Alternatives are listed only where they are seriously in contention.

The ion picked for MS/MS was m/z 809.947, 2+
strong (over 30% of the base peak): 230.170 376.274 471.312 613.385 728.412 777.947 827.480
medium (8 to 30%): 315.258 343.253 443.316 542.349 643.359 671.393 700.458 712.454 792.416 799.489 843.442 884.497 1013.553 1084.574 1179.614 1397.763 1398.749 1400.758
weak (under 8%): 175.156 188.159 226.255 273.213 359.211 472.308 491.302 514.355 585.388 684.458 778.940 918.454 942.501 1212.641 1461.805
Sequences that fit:
  [TMT6plex]-LQAAVDGPM[Oxidation]DK[TMT6plex] (0.99)
Elemental formula: C64[13C]8H121N15[15N]2O22S
Matched intensity: 83%
Taxon: Homo sapiens
Observed mass: 1617.879 Da
Identified fragments:
mz,ion
230.170,intact tag
315.258,a1+
343.253,b1+
376.274,y1+
443.316,a2+
471.312,b2+
491.302,y2+
514.355,a3+
542.349,b3+
585.388,a4+
613.385,b4+
671.393,y4-CH4SO+
684.458,a5+
712.454,b5+
728.412,y5-CH4SO+
777.947,precursor-CH4SO++
792.416,y5+
799.489,a6+
827.480,b6+
843.442,y6-CH4SO+
884.497,b7+
942.501,y7-CH4SO+
1084.574,y9-CH4SO+
1179.614,b10-CH4SO+
1212.641,y10-CH4SO+

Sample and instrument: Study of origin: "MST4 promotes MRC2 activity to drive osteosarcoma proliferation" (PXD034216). Organism of origin: Homo sapiens. Experimental condition: strain: SaOS-2; material: osteosarcoma cells; tmt mix: MST4 overexpression and empty vector control, three replicates each. Proteins were subjected to digestion with trypsin. Spectra from Orbitrap Fusion, fragmentation method HCD.